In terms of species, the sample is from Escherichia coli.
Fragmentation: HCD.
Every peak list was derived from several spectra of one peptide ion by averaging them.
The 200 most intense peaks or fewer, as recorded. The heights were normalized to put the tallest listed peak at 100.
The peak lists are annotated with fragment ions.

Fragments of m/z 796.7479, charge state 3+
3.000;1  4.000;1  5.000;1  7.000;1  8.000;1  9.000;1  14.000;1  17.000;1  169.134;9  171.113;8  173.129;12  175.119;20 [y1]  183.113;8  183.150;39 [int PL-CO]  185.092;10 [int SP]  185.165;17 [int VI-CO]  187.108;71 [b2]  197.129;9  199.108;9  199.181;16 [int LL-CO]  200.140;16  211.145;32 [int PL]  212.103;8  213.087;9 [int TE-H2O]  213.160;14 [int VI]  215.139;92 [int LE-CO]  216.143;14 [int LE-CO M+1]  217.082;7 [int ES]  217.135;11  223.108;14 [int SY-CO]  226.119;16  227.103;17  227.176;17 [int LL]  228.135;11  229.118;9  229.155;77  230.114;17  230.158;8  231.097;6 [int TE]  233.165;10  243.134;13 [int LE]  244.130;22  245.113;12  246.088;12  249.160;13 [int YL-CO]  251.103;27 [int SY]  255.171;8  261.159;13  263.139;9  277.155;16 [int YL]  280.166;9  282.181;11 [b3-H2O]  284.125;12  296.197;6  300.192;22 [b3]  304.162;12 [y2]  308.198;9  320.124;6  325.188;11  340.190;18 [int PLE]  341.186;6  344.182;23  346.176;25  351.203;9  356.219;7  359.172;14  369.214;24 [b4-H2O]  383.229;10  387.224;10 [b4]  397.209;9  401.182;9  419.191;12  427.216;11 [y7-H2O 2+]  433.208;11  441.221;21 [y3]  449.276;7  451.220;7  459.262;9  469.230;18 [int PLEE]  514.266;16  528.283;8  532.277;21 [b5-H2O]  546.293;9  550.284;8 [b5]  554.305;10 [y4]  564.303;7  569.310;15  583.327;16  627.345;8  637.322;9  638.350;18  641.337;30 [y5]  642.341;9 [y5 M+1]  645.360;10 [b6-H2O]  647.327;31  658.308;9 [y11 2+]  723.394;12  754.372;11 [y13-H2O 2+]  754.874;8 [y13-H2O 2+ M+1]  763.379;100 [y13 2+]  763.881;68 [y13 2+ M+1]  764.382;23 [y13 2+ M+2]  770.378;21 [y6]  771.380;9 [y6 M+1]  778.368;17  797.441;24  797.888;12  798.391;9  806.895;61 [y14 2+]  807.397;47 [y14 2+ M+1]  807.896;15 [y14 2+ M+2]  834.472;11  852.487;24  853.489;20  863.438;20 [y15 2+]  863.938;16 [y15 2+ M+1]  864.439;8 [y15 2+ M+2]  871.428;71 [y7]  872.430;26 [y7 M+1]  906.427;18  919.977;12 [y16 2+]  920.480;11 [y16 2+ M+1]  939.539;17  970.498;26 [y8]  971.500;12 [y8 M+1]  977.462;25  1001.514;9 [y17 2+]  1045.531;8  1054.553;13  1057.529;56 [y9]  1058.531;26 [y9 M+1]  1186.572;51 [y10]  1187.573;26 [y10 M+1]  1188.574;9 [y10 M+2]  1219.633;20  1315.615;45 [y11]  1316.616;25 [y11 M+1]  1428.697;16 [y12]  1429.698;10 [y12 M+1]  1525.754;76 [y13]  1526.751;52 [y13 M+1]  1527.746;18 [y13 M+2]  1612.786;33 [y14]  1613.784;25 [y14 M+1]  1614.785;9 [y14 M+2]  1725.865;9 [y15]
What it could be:
* SVISYLLSPLEESVTESLHER	99%
Modifications: none | Intensity explained: 66% | Cleavages seen: 19 of 20 | Order taken from the database: S1-V2